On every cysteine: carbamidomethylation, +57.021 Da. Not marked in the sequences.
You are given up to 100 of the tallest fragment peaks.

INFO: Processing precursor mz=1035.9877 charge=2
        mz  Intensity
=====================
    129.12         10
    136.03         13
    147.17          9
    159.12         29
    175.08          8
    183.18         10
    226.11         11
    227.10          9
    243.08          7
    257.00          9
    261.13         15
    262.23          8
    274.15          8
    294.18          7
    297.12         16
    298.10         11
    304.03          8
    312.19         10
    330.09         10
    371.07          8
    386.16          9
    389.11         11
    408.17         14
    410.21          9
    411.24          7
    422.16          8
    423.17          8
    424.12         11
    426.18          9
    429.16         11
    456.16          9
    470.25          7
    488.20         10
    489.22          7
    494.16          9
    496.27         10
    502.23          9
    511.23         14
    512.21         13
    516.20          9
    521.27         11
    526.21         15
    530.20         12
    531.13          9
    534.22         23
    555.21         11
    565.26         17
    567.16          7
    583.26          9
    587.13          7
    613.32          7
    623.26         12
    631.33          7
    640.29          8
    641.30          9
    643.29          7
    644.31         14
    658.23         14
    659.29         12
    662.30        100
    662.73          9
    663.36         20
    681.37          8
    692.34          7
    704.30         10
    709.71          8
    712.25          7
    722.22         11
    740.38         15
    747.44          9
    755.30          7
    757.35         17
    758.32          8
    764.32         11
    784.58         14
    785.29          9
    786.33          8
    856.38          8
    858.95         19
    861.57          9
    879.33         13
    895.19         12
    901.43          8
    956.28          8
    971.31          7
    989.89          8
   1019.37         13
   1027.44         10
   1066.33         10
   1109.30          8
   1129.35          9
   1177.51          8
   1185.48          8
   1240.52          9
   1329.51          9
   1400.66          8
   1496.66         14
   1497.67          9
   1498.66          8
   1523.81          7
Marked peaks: 129.12 = y1-18, 136.03 = immonium Y, 147.17 = y1, 243.08 = y2-18, 261.13 = y2, 274.15 = b2, 371.07 = b3-18, 389.11 = b3, 424.12 = y3, 494.16 = y4-17, 511.23 = y4, 640.29 = y5-18, 641.30 = y5-17, 644.31 = a6 or y11^2, 658.23 = y5, 740.38 = y6-17, 757.35 = y6, 758.32 = y6 iso1, 785.29 = b7, 856.38 = y7, 971.31 = y8, 1185.48 = y10, 1496.66 = y13, 1497.67 = y13 iso1
Peptide call: WSDGEPLTVDDVVFSYNK (confidence 99%)
Chemical formula: C94H135N21O32
Calculated monoisotopic mass: 2069.9582 Da
Intensity explained: 23%
Bonds covered: 13 of 17
From protein: Extracellular solute-binding protein, family 5 (Tery_4719, Q10VP2)
Protein positions: 107-124

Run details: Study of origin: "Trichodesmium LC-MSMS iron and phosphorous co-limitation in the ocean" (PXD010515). Sample source (organism): Trichodesmium erythraeum IMS101. Trichodesmium erythraeum IMS101 was grown under replete, iron-limited, phosphorus-limited and Fe/P co-limited conditions. Cell lines had been selected under 380 or 750 ppm CO2 for about 7 years. The study compares label-free proteomes across nutrient and CO2 treatments with three biological replicates each. The sample: strain: IMS101. Protein cleavage by trypsin. Instrument used: Orbitrap Fusion. Expect fragment mass errors of up to 0.5 m/z.